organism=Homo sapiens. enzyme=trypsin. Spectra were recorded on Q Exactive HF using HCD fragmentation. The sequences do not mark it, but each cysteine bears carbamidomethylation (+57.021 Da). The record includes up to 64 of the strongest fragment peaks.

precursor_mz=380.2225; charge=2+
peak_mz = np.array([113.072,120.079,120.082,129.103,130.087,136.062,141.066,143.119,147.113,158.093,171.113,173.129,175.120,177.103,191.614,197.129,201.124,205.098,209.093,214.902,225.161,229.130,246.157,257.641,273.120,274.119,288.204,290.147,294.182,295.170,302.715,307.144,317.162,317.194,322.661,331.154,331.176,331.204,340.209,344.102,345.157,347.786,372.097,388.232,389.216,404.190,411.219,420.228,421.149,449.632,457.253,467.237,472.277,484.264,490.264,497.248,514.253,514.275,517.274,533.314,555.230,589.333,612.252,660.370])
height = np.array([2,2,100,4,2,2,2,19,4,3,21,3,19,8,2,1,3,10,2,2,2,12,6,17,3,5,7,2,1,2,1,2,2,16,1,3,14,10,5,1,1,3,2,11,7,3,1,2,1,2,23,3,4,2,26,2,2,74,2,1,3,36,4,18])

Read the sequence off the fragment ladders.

From precursor m/z 380.2225 and charge 2+, the neutral mass comes to 758.430 Da.

y ladder, read from the C-terminal end, beginning with water plus a proton (19.018):
y1 175.120: +156.102 = R
y2 290.147: +115.027 = D
y3 389.216: +99.069 = V
y4 490.264: +101.048 = T
y5 589.333: +99.069 = V
y6 660.370: +71.037 = A
From the end of the y ladder to the whole peptide (MH+): 99.07 = V

VAVTVDR, calculated mass 758.429 Da, is the peptide that was matched.

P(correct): 99%
Annotated peaks:
- 143.119: a2
- 158.093: y1-NH3
- 171.113: b2
- 175.120: y1
- 273.120: y2-NH3
- 290.147: y2
- 295.170: y5++
- 389.216: y3
- 490.264: y4
- 589.333: y5
- 660.370: y6